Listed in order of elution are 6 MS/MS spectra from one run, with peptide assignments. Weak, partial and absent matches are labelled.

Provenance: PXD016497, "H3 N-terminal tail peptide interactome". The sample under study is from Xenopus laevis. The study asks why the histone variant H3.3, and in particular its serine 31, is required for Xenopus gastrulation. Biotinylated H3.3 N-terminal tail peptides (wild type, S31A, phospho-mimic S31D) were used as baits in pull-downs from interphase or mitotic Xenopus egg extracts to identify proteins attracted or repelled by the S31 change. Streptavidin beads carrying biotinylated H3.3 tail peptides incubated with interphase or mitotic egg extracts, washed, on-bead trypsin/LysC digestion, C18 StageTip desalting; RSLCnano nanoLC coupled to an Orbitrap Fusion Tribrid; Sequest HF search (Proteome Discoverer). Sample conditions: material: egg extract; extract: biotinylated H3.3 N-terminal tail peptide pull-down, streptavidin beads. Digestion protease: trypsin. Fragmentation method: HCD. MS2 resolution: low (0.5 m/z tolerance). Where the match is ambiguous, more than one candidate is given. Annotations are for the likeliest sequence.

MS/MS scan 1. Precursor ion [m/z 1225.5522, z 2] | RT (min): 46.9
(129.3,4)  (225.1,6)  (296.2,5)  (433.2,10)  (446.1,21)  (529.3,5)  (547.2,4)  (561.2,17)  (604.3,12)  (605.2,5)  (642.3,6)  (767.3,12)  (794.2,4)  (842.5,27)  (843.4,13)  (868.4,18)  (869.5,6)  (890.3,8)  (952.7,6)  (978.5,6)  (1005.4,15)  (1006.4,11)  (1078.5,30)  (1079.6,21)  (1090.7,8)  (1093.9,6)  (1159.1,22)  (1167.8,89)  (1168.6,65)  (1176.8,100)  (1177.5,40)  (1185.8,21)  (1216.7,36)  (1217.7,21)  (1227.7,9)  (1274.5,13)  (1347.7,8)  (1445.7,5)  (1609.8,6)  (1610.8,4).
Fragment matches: y4 at 446.1 | y5 +T at 547.2 | y6 +G at 604.3 | y7 +Y at 767.3 | y8 +T at 868.4 | y10 +PL at 1078.5 | y13 +LSS(+79.97) at 1445.7 | b2 +HS at 225.1 | b3 +A at 296.2 | b4 +H at 433.2 | b5 +Q at 561.2 | b8 +SEL at 890.3 | b9 +D at 1005.4 | b15 2+ at 842.5 | b17 2+ +YG at 952.7 | y5-H2O at 529.3 | y13-H3PO4 at 1347.7 | b12-H3PO4 at 1274.5 | a10 at 1090.7 | a11 at 1177.5 | precursor-H3PO4 2+ at 1176.8 | precursor-H2O 2+ at 1216.7 | y6 iso1 at 605.2 | y8 iso1 at 869.5 | b9 iso1 at 1006.4 | y10 iso1 at 1079.6
Proposed sequence: HSAHQSELDLSS(+79.97)PLTYGTPSSR (90%); else HSAHQSELDLS(+79.97)SPLTYGTPSSR (10%)
The fragments leave the site open.
Mods: phosphorylation on S12
Molecular formula: C100H157N30O40P
Calculated mass: 2449.0911 Da
Residues whose order the peaks leave open: H1-S2, S6-L8, L10-S12, P13-L14, P19-R22

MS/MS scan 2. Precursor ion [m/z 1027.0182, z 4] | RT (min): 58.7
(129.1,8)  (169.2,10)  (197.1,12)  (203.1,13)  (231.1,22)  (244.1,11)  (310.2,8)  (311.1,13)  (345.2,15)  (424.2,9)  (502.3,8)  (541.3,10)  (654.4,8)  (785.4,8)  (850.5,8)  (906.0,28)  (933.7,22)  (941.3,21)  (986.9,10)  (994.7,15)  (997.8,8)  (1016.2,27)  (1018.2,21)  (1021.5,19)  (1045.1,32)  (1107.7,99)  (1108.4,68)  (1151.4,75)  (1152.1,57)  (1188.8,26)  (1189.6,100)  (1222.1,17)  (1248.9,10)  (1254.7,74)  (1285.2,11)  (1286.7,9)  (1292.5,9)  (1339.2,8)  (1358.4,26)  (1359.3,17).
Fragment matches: y4 at 502.3 | y19 2+ at 933.7 | y20 2+ +K at 997.8 | y29 3+ at 986.9 | y30 3+ +S at 1016.2 | y33 3+ +GMS at 1107.7 | y34 3+ +M at 1151.4 | y36 3+ +VL at 1222.1 | y37 3+ +P at 1254.7 | y38 3+ +N at 1292.5 | b2 +TE at 231.1 | b3 +N at 345.2 | b5 +PV at 541.3 | b6 +L at 654.4 | b7 +M at 785.4 | y1-H2O at 129.1 | b4-H2O at 424.2 | a2 at 203.1 | y27 3+ or b27-H2O 3+ at 906.0 | y27 2+ or b27-H2O 2+ at 1358.4
Proposed sequence: TENPVLMGMSSQN(+0.98)GQLRGPLKPNAGPGGGGTQTQQINQLK (45%); else TENPVLMGMSSQNGQLRGPLKPN(+0.98)AGPGGGGTQTQQINQLK (5%); else TENPVLMGMSSQ(+0.98)NGQLRGPLKPNAGPGGGGTQTQQINQLK (5%); else anything else (45%)
The fragments leave the site open.

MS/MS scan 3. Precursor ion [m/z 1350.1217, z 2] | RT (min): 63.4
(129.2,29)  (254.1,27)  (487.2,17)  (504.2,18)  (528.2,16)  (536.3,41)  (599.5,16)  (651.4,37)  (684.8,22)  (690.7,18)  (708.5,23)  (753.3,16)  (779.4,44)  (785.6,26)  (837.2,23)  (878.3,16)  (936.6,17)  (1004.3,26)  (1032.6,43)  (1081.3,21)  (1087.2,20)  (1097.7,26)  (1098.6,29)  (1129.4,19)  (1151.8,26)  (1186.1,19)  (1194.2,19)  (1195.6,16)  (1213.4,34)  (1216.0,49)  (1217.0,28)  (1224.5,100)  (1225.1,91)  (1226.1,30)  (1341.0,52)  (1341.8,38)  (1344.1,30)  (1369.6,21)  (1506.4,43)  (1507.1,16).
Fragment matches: y4 at 536.3 | y5 +D at 651.4 | y6 +K at 779.4 | y7 +V at 878.3 | y17 2+ at 1032.6 | y21 2+ at 1224.5 | b5 at 504.2 | y1-H2O at 129.2 | precursor-H2O 2+ at 1341.0
Proposed sequence: SYPGVMHNTNQEEMMAVKDFLEK isolated at M+1 (90%)
Mods: none
Molecular formula: C116H180N30O38S3
Calculated mass: 2697.2237 Da
Residues whose order the peaks leave open: S1-Y2, P3-V5, H7-A16, F20-K23

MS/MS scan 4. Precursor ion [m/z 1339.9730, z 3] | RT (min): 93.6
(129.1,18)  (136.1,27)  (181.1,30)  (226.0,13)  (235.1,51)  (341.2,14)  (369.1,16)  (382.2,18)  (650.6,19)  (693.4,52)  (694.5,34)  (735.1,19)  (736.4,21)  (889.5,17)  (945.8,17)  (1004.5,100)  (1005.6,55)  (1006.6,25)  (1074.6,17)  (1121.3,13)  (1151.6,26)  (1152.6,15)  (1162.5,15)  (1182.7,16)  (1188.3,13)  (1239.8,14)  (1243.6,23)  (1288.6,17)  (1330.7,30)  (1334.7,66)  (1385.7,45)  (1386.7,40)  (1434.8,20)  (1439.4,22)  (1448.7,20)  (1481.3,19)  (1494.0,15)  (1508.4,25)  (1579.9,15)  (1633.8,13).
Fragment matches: y10 at 1004.5 | y11 +F at 1151.6 | y12 +H at 1288.6 | y13 +P at 1385.7 | y13 2+ at 693.4 | y17 2+ at 945.8 | b19 2+ at 1121.3 | y1-H2O at 129.1 | immonium Y at 136.1 | y10 iso1 at 1005.6 | y11 iso1 at 1152.6 | y13 iso1 at 1386.7
Proposed sequence: YQNQDYESLKQQCLESGILFEDPHFPATPSSLGFK isolated at M+1 (55%); else anything else (45%)

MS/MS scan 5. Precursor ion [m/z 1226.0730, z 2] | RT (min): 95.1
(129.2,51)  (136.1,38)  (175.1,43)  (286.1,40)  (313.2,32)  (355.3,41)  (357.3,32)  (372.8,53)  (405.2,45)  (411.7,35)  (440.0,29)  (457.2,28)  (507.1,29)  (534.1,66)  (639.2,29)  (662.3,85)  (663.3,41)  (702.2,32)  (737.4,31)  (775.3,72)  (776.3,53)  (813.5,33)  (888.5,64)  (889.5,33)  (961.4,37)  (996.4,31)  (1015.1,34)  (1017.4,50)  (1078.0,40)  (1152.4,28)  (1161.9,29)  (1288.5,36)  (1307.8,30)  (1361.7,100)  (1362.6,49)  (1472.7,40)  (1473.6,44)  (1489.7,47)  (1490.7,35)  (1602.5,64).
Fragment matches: y1 +R at 175.1 | y3 +ET at 405.2 | y4 +E at 534.1 | y5 +Q at 662.3 | y6 +L at 775.3 | y7 +L at 888.5 | y8 +E at 1017.4 | y11 +DTQ at 1361.7 | y12 +Q at 1489.7 | b3 +DVA at 286.1 | b9 at 961.4 | b7-H2O at 702.2 | b12-NH3 at 1288.5 | y5 iso1 at 663.3 | y7 iso1 at 889.5 | y11 iso1 at 1362.6 | y12 iso1 at 1490.7
Proposed sequence: DVASMESQLQDTQELLQEETR isolated at M+1 (99%)
Mods: none
Molecular formula: C99H164N28O42S
Calculated mass: 2449.1279 Da
Residues whose order the peaks leave open: D1-A3, S4-L9, D11-Q13, E19-T20

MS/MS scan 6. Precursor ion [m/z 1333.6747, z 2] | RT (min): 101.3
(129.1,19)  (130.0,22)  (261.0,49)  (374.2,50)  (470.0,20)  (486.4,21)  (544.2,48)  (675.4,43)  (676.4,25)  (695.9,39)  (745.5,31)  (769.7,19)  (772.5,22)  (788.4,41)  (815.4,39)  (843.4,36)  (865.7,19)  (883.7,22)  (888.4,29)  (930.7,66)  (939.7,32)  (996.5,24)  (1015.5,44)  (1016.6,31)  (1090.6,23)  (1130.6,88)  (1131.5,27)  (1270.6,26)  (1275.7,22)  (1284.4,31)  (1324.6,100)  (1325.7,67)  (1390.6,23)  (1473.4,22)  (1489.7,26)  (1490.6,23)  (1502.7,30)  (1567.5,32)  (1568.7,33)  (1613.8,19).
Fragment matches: y2 +NK at 261.0 | y3 +L at 374.2 | y5 +GI at 544.2 | y6 +M at 675.4 | y7 +L at 788.4 | y12 at 1275.7 | y16 2+ at 883.7 | b6 at 772.5 | b7 +A at 843.4 | b9 +GD at 1015.5 | b10 +D at 1130.6 | b12 +ME at 1390.6 | b12 2+ at 695.9 | b13 +V at 1489.7 | b13 2+ at 745.5 | b18 2+ at 996.5 | y1-NH3 at 130.0 | a1 or y1-H2O at 129.1 | b9 iso1 at 1016.6 | b10 iso1 at 1131.5 | b13 iso1 at 1490.6
Proposed sequence: RLFNQLAGDDMEVSATELMGILNK isolated at M+1 (99%)
Mods: none
Molecular formula: C114H189N31O38S2
Calculated mass: 2664.3251 Da
Residues whose order the peaks leave open: R1-L6, M11-E12, S14-E17, G20-I21, N23-K24